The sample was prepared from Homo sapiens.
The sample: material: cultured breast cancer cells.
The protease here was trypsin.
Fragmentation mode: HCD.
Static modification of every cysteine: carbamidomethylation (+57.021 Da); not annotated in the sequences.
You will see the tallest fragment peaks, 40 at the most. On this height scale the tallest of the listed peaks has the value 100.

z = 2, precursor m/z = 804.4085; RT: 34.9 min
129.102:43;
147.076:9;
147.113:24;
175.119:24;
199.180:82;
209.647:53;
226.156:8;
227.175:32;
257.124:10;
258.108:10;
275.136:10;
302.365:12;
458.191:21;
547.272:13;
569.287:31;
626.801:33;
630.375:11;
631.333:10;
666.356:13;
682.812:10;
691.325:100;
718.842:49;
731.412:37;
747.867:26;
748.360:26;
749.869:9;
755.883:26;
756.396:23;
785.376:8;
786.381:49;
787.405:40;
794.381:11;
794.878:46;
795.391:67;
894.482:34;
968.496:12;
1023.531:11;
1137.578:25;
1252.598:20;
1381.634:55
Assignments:
y1 147.113
y6 630.375
y7 731.412
y8 894.482
y9 1023.531
y10 1137.578
y10^2 569.287
y11 1252.598
y11^2 626.801
y12 1381.634
y12^2 691.325
y13^2 747.867
b2 227.175
y1-H2O 129.102
y12-NH3^2 682.812
a2 199.180
parent-H2O^2 795.391
int QGA 257.124
Leading candidate: LIEDNEYTARQGAK (confidence 99%)
PTMs: none | Error: +4.6 ppm | Matched intensity: 57% | Backbone bonds with an ion: 9 of 13 | Neutral mass: 1606.802 Da